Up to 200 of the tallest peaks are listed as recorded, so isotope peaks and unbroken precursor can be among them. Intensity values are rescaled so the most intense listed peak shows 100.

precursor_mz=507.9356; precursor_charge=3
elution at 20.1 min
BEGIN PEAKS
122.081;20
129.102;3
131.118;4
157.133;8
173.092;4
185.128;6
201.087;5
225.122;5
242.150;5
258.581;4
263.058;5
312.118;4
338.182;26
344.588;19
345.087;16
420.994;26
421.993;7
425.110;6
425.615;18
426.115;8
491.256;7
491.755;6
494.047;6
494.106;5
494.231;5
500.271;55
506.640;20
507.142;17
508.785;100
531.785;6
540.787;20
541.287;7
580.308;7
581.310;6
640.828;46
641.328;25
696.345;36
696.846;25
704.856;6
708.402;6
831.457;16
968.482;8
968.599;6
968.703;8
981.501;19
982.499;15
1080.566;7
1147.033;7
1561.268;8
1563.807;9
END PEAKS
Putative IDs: {"IQAEVGTDKIEYR": "99%"}
Modified residues: none
Formula: C66H108N18O23
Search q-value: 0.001
From protein: rRNA 2'-O-methyltransferase fibrillarin (SS50377_13348, V6LQL9)
Residues: 132-144
Order not shown by the fragments: A3-E4, G6-D8, I10-E11, Y12-R13
Ions assigned: 173.092 = internal-AE-CO; 201.087 = internal-AE; 225.122 = b2-NH3; 242.150 = b2; 338.182 = y2; 491.256 = y8²⁺; 491.755 = y8²⁺ 13C; 531.785 = y9-H2O²⁺; 540.787 = y9²⁺; 541.287 = y9²⁺ 13C; 580.308 = y4; 640.828 = y11²⁺; 641.328 = y11²⁺ 13C; 696.345 = y12-NH3²⁺; 696.846 = y12-NH3²⁺ 13C; 704.856 = y12²⁺; 708.402 = y5; 981.501 = y8; 982.499 = y8 13C; 1080.566 = y9

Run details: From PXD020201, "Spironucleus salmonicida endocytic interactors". The sample was sourced from Spironucleus salmonicida. The sample: extract: native anti-HA co-immunoprecipitation eluate. The protein sample was treated with trypsin for digestion. Mass spectrometer: Orbitrap Fusion Lumos.